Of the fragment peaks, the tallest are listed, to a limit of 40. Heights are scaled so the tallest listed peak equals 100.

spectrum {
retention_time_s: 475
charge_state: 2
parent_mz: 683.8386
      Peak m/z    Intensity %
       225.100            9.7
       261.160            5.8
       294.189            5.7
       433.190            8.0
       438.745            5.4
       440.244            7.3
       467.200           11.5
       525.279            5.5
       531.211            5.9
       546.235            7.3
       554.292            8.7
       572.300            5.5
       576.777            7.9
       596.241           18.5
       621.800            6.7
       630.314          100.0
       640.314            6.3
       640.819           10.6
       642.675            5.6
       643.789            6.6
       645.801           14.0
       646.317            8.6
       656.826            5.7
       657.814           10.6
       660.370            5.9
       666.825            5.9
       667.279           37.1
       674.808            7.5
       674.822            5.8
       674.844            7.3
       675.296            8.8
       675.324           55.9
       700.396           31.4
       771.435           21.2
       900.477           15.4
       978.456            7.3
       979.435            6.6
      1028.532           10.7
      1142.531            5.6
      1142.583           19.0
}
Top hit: SHNQEAPTLQNK (prob. 0.99)
Chemical formula: C56H91N19O21 | Calculated monoisotopic mass: 1365.6637 Da | Share of listed intensity explained: 51% | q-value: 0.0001 | Taxon: Bos taurus | Observed mass: 1365.663 Da | Order not fixed by the main ion series: P7-T8, N11-K12
Fragment matches:
- 225.100: b2
- 261.160: y2
- 433.190: b8^2
- 467.200: b4
- 554.292: int. PTLQN
- 596.241: b5
- 640.314: y11^2
- 667.279: b6
- 674.844: prec-H2O^2
- 675.324: prec-NH3^2
- 700.396: y6
- 771.435: y7
- 900.477: y8
- 978.456: b9
- 1028.532: y9
- 1142.583: y10

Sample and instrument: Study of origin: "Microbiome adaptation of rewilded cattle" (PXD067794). The material is from Bos taurus. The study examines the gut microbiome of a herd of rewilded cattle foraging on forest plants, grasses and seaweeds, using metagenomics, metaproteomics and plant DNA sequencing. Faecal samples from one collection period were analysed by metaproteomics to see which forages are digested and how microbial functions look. Sample details: material: feces; setting: rewilded free-ranging herd, forest and coastal foraging; extract: microbial cell protein, in-gel tryptic digest. The peptides come from proteins digested with trypsin. The instrument in this experiment was timsTOF Pro.